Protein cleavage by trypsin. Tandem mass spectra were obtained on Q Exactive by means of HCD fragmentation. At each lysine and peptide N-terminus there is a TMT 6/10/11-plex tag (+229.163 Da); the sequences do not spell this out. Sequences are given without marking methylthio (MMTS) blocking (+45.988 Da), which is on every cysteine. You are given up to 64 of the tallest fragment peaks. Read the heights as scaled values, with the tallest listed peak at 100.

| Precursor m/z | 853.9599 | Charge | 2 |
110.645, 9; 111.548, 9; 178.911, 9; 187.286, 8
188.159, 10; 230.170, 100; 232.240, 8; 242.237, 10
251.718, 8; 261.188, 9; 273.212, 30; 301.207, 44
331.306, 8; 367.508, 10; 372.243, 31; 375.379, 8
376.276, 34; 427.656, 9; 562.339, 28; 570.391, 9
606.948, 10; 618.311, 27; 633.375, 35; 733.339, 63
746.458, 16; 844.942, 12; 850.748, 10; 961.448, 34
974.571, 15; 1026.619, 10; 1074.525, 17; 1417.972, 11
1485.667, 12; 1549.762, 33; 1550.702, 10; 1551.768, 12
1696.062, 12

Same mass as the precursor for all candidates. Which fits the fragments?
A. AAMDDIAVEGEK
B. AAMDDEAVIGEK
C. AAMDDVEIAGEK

Option C, AAMDDVEIAGEK.

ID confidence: firm
Identified fragments:
| m/z | ion |
|---|---|
| 376.276 | y1 |
| 562.339 | y3 |
| 633.375 | y4 |
| 746.458 | y5 |
| 974.571 | y7 |
| 301.207 | b1 |
| 372.243 | b2 |
| 618.311 | b4 |
| 733.339 | b5 |
| 961.448 | b7 |
| 1074.525 | b8 |
| 273.212 | a1 |
| 844.942 | p-18(2+) |
| 230.170 | tag ion |